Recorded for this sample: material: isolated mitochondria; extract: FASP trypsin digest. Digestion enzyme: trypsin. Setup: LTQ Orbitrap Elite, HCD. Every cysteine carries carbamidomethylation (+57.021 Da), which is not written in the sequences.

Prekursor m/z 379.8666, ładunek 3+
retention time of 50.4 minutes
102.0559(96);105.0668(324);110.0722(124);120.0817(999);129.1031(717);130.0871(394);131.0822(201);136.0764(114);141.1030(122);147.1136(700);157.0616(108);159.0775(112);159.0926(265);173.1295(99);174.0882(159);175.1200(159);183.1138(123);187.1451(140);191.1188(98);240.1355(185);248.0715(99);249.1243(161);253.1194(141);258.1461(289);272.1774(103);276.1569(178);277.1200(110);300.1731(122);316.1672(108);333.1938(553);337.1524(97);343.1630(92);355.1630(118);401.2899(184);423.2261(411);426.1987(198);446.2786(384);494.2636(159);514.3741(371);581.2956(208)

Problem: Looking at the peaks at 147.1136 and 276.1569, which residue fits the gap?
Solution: The peaks are 129.0433 apart, matching glutamate (E) with residue mass 129.0426.

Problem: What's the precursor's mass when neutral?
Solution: That works out to 1136.578 Da: (m/z − 1.00728) × 3.

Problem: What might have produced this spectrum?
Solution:
1) EKDALSAFEK: 99%

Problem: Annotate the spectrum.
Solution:
147.1136	y_1
276.1569	y_2
423.2261	y_3
494.2636	y_4
581.2956	y_5
258.1461	b_2
129.1031	y_1-H2O
130.0871	y_1-NH3
240.1355	b_2-H2O
355.1630	b_3-H2O
426.1987	b_4-H2O
102.0559	a_1
131.0822	internal-SA-CO
159.0775	internal-SA
249.1243	internal-FE-CO
277.1200	internal-FE
120.0817	imm(F)

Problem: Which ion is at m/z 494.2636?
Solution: The peak at m/z 494.2636 is the ion y_4, which here means the last 4 residues (AFEK), charge 1+.

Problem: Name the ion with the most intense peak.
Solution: m/z 120.0817 is imm(F): the immonium ion of phenylalanine.